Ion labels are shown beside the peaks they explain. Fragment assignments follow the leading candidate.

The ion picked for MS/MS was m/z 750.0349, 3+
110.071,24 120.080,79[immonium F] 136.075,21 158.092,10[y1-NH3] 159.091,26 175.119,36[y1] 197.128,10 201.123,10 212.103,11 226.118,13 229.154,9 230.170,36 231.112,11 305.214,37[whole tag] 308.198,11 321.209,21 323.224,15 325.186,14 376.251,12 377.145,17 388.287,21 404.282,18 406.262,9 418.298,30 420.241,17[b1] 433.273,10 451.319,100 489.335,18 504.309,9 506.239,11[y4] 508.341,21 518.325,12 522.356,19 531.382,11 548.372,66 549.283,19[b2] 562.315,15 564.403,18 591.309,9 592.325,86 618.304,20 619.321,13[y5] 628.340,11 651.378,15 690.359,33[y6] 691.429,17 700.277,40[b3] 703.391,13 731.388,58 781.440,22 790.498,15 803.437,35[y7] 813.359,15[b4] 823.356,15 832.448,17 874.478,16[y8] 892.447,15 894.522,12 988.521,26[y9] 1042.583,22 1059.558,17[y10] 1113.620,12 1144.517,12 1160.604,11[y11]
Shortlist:
#1 [TMTpro]-DEC[Trioxidation]LQFTANALALAMER: good, 90%
Modified residues: a TMTpro tag on the N-terminus and trioxidation on C3
Elemental formula: C88[13C]7H155N23[15N]2O33S2
Explained intensity: 29%
Bonds covered: 13 of 16
Protein's organism: Mus musculus
Measured neutral mass: 2247.083 Da

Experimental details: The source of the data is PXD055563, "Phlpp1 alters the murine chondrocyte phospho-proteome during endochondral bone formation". Species of origin: Mus musculus. Sample details: material: chondrocytes; extract: total protein (unenriched); fraction: 11. The protease used was trypsin. Instrument: Orbitrap Fusion Lumos.